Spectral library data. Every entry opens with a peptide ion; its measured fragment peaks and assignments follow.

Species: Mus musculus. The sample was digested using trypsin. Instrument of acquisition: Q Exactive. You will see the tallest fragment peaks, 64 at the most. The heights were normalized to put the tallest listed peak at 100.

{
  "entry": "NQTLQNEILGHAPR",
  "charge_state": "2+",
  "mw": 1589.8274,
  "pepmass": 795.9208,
  "mz": [114.1280,129.1020,132.0770,136.0750,147.1130,173.1290,175.1190,209.0550,215.1140,226.0820,243.1090,272.1720,279.1340,301.1140,309.1200,326.1460,327.1330,344.1560,355.1610,383.1570,439.2300,457.2400,480.2650,537.2890,559.2940,624.3460,650.3730,674.8720,693.3070,712.3140,730.3900,744.3900,763.4590,778.9020,787.4100,811.3620,892.5030,966.4210,1006.5500,1080.4600,1117.5699,1134.6000,1136.6000,1193.5400,1247.6899,1249.6600,1319.6700,1348.7300,1350.7400],
  "int": [10,9,39,9,8,7,10,8,7,31,100,47,7,10,9,40,9,41,11,10,21,8,14,52,7,12,41,21,12,10,9,8,27,12,32,8,25,10,58,13,18,72,11,11,37,9,8,48,11],
  "ion": ["","","","","","","y1","","a2","b2-NH3","b2","y2","","","","b3-H2O","b3-NH3","b3","","","b4-H2O","b4","y4","y5","y10-NH3++","y11++","y6","y12++","","","y13-NH3++","","y7","","precursor-NH3++","b7-NH3","y8","","y9","","y10-NH3","y10","","","y11","","b12","y12",""]
}
Posterior probability: 0.99

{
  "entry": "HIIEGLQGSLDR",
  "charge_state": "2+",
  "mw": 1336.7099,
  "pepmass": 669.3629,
  "mz": [110.0720,136.0760,138.0660,175.1190,178.1340,185.1650,199.1810,206.1280,213.1600,223.1550,251.1500,279.1340,346.2240,364.2340,493.2790,547.2840,550.3000,658.3120,660.8550,663.3860,675.3440,764.6840,788.4250,791.4370,845.4480,974.4900,976.4780,1069.5601,1087.5699,1089.5800,1163.5900,1200.6600,1202.6600],
  "int": [45,3,7,13,4,6,1,1,3,80,63,25,12,10,4,5,2,1,3,2,6,1,3,1,17,27,1,1,100,7,2,18,1],
  "ion": ["imm. H","","","y1","","","","","","a2","b2","","b3-H2O","b3","b4","y5","b5","y6-NH3","precursor-NH3++","b6","y6","","y7","b7","y8","y9","","y10-H2O","y10","","","y11",""]
}
Posterior probability: 0.99

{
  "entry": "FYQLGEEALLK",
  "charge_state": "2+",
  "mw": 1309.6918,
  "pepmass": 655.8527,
  "mz": [101.0710,120.0810,129.1020,130.0860,136.0760,147.1130,181.0970,187.0710,187.1440,197.1290,214.1540,242.1500,260.1970,266.0770,275.1030,283.1440,292.1290,311.1390,314.1700,316.1140,328.1670,373.2800,387.1500,411.1920,439.1980,444.3170,472.2420,491.7820,500.2360,540.2300,567.6860,573.3620,585.3230,611.2680,613.3190,672.4220,702.4030,723.3670,728.9640,741.3880,759.4250,794.4910,851.0190,872.5080,983.5410,1000.5700,1163.6500],
  "int": [51,73,7,6,83,15,7,7,7,9,10,6,15,4,3,100,19,28,3,4,3,9,9,3,28,12,5,28,16,4,3,10,4,13,10,4,8,3,6,4,69,4,3,58,26,31,5],
  "ion": ["imm. Q","imm. F","y1-H2O","y1-NH3","imm. Y","y1","","internal-GE","","","internal-QL-CO","internal-QL","y2","","","a2","internal-YQ","b2","internal-EAL","internal-GEE","","y3","internal-GEEA","","b3","y4","","y9-H2O++","","","","y5","","","","","y6","","","","y7","","","y8","y9-NH3","y9",""]
}
Posterior probability: 0.99